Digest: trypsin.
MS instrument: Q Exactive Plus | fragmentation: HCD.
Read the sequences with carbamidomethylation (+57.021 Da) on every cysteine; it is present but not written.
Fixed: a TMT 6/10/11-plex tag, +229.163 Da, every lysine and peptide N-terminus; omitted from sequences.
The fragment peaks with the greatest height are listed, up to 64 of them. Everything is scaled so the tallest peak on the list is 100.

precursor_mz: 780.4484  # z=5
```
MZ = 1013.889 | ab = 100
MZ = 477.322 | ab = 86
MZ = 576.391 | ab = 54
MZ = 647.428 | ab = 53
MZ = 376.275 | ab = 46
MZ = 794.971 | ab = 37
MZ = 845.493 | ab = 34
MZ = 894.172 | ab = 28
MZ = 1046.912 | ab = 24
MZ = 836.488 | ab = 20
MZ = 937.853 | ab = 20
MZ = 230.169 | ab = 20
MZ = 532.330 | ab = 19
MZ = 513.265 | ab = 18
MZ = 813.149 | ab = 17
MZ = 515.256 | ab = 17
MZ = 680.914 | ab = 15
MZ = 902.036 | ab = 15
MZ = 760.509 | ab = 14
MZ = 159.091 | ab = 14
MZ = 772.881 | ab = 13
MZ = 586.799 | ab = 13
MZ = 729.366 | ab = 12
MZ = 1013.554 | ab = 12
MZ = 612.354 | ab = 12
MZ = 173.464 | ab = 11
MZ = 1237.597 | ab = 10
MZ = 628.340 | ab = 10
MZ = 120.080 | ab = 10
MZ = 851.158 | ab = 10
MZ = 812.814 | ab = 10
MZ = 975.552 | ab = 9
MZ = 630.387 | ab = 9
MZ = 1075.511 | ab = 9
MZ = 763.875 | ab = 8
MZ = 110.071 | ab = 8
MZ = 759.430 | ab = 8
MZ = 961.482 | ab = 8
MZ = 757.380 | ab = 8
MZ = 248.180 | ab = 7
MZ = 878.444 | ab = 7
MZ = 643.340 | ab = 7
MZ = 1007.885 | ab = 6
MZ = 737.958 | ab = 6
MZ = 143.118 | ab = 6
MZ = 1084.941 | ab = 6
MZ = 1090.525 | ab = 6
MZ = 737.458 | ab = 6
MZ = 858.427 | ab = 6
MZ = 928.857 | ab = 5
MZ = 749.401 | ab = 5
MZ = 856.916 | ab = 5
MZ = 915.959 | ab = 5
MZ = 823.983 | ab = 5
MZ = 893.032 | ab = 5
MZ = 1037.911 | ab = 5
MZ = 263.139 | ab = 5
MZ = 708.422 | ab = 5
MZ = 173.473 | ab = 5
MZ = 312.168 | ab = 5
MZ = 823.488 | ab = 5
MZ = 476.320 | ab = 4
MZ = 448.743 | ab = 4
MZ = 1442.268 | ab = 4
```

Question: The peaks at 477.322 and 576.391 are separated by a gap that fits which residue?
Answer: Subtraction gives 99.069, which matches the residue mass of valine (V) (99.068).

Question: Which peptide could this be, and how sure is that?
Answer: SLFEKPVTIDTIFEKDEMIDVIAVTK
P(correct): 99%

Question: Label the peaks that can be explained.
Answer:
120.08	immonium F
230.17	tag ion
376.28	y1
477.32	y2
532.33	b5²⁺
576.39	y3
630.39	b7²⁺
647.43	y4
680.91	b8²⁺
737.46	b9²⁺
737.96	b9²⁺ M+1
749.40	int. FEKD
760.51	y5
794.97	b10²⁺
812.81	b15³⁺
813.15	b15³⁺ M+1
836.49	b11-H2O²⁺
845.49	b11²⁺
851.16	b16³⁺
893.03	b12-H2O²⁺
894.17	b17³⁺
902.04	b12²⁺
937.85	b18³⁺
1013.89	b20³⁺
1046.91	b21³⁺

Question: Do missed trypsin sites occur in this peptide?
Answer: 1 missed: after K15.

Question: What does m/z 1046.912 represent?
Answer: m/z 1046.912, ion b21³⁺, the first 21 residues (SLFEKPVTIDTIFEKDEMIDV), charge 3+.